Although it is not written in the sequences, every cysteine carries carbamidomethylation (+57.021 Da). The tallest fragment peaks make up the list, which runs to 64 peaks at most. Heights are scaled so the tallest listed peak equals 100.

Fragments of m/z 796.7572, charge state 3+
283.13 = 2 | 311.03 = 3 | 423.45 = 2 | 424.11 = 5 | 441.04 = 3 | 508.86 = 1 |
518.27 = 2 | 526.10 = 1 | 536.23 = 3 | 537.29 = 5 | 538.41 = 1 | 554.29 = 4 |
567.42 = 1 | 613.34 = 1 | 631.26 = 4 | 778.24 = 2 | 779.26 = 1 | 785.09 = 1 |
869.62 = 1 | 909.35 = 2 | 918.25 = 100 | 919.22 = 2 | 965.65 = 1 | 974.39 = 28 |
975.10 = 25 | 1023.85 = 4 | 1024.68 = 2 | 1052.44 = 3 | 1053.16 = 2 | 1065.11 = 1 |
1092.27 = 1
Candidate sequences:
  IGNGVIPPPITTEYKGDFNDLK - good, 90%
Mods: none | Calculated mass: 2387.2373 Da | Precursor mass error: +5.2 ppm | Cleavages seen: 4 of 21 | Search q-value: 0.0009 | Residues the ladder does not order: I1-N3, P7-K22
Ions assigned: y16(2+) (918.25); y17(2+) (974.39); b6-NH3 (537.29); b5-NH3 (424.11); b6 (554.29); y18(2+) (1023.85); b6-H2O (536.23); y19(2+) (1052.44); b5 (441.04); b6-NH3 isotope (538.41)

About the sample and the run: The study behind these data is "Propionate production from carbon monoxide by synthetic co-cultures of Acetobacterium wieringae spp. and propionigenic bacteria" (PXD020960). Species listed for the study: Acetobacterium wieringae and Anaerotignum neopropionicum DSM 3847. Recorded for this sample: strain: Acetobacterium wieringae strain JM + Anaerotignum neopropionicum DSM 3847; material: cell pellet; treatment: carbon monoxide with 20 mM acetate; medium: basal medium with 1 mM formate, 0.1 g/L yeast extract, 20 mM acetate, CO/N2/CO2 (50:30:20) headspace; time: day 4; extract: SDS lysate, in-gel trypsin digest; fraction: gel slice 1. The proteins were cleaved with trypsin. Data were collected with CID fragmentation on LTQ Orbitrap. Fragment tolerance: 0.5 m/z.